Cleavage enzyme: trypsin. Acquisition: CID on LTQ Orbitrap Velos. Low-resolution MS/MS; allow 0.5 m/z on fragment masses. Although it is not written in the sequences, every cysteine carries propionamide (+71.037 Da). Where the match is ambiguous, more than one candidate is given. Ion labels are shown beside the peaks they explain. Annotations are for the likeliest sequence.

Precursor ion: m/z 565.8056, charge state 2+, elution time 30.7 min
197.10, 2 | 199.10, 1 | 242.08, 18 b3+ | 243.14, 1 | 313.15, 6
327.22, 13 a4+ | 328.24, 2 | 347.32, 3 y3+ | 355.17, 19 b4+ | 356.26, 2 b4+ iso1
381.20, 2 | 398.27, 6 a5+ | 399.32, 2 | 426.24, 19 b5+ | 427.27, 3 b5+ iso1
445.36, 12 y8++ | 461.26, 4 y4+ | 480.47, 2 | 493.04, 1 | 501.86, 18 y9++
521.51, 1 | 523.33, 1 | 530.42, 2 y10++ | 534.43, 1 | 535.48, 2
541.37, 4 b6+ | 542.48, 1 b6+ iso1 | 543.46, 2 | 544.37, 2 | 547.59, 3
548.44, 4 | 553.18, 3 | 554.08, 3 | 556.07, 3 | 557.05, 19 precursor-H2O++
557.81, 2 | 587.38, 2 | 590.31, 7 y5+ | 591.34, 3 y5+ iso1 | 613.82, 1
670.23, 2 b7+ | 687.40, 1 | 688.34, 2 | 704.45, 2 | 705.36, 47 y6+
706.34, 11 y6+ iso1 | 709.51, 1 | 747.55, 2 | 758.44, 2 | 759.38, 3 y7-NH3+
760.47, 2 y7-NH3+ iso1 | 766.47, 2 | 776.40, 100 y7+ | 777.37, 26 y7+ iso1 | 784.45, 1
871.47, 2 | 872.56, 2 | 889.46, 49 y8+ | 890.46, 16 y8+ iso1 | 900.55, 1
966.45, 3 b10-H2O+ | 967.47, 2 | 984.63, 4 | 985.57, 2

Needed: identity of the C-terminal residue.
Lysine (K).

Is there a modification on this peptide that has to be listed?
The answer is no.

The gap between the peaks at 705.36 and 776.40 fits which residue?
They sit 71.04 apart, and that matches alanine (A) (residue mass 71.04).

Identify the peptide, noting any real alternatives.
AGIIADENSIK
Confidence: 99%

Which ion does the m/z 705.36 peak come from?
Ion: y6+. m/z: 705.36. Corresponds to the last 6 residues (DENSIK), charge 1+.

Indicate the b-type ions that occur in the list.
b3, b4, b5, b6 and b7.

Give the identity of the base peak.
You are looking at y7+ at m/z 776.40, which corresponds to the last 7 residues (ADENSIK), charge 1+.